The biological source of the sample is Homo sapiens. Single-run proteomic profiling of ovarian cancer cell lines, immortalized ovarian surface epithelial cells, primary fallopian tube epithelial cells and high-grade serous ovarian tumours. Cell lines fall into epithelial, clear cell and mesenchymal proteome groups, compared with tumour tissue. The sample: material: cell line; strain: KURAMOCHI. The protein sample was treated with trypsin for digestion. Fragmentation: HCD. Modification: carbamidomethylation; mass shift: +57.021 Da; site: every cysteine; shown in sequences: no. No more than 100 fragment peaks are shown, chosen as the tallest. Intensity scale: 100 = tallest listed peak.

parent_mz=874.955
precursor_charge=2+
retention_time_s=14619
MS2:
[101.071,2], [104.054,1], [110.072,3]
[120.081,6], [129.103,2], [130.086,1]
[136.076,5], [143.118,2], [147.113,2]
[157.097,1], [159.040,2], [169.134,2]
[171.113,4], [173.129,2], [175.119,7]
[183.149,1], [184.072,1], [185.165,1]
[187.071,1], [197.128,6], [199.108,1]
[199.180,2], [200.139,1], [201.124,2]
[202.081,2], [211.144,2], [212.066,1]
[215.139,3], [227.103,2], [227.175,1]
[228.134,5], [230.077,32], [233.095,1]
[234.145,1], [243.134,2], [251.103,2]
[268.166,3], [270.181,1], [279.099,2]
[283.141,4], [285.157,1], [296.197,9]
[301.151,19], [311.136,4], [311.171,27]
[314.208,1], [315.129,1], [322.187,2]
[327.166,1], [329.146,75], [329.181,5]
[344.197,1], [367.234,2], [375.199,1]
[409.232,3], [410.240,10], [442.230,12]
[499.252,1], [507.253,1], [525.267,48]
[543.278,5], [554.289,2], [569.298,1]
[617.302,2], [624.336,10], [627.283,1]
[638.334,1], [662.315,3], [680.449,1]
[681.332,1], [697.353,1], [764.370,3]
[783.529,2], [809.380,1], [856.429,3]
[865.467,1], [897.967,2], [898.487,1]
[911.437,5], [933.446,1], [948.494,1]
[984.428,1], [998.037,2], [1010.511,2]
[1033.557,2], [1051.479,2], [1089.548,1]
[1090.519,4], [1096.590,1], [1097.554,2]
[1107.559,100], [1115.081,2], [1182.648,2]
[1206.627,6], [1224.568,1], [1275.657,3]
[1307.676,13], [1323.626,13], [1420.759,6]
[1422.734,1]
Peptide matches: {"(+43.01)-DAVITVPVFFNQAER": "99%"}
PTMs: carbamylation on the N-terminus
Source protein: Hypoxia up-regulated protein 1 (HYOU1, Q9Y4L1)
Measured neutral mass: 1747.895 Da
Residues whose order the peaks leave open: N11-Q12, A13-E14
Peak assignments: y1 (175.119); y3 (375.199); y5 (617.302); y6 (764.370); y7 (911.437); y8 (1010.511); y9 (1107.559); y9^2+ (554.289); y10 (1206.627); y11 (1307.676); y12 (1420.759); b1 (159.040); b2 (230.077); b3 (329.146); b4 (442.230); b5 (543.278); y9-H2O (1089.548); b2-H2O (212.066); b3-H2O (311.136); b5-H2O (525.267); b6-H2O (624.336); a2 (202.081); a3 (301.151); int(AV-CO) (143.118); int(VP-CO) (169.134); int(AV) (171.113); int(TV-CO) (173.129); int(VP) (197.128); int(TV) (201.124); int(IT) (215.139); int(VPV) (296.197); int(VIT) (314.208); int(PVF) (344.197); immonium Q (101.071); immonium F (120.081)